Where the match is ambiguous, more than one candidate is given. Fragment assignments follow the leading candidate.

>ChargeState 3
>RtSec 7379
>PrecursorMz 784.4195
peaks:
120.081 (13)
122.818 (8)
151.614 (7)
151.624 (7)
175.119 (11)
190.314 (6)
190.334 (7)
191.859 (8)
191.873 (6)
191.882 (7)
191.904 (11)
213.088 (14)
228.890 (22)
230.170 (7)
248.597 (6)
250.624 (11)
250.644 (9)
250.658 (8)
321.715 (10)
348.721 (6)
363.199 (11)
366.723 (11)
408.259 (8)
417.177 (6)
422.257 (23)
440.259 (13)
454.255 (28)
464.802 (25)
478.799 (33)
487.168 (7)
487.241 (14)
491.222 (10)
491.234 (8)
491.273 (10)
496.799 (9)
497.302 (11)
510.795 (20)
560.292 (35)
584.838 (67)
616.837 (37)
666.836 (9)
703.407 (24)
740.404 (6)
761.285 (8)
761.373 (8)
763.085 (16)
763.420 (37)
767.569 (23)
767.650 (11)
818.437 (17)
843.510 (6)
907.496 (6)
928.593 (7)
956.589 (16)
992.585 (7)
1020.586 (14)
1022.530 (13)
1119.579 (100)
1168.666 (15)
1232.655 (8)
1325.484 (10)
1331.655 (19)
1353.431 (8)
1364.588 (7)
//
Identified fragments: 120.081 is imm(F), 175.119 is y1, 230.170 is whole tag, 363.199 is y3, 417.177 is internal DPGF, 454.255 is b5²⁺, 497.302 is b2-NH3, 510.795 is b6²⁺, 560.292 is y10²⁺, 616.837 is b8²⁺, 703.407 is y6, 763.085 is precursor-CH4SO³⁺, 763.420 is precursor-CH4SO³⁺ 13C, 818.437 is y7, 907.496 is b5, 956.589 is b6-CH4SO, 992.585 is a6, 1020.586 is b6, 1022.530 is y9, 1119.579 is y10, 1168.666 is b8-CH4SO, 1232.655 is b8, 1331.655 is y12
ID: [TMT6plex]-RQM[Oxidation]VFLPDPGFDQLVTSR
Posterior probability: 0.90
Calculated monoisotopic mass: 2350.2306 Da

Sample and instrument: Biological source: Lacticaseibacillus rhamnosus. Enzyme: trypsin. Fragmentation mode: HCD.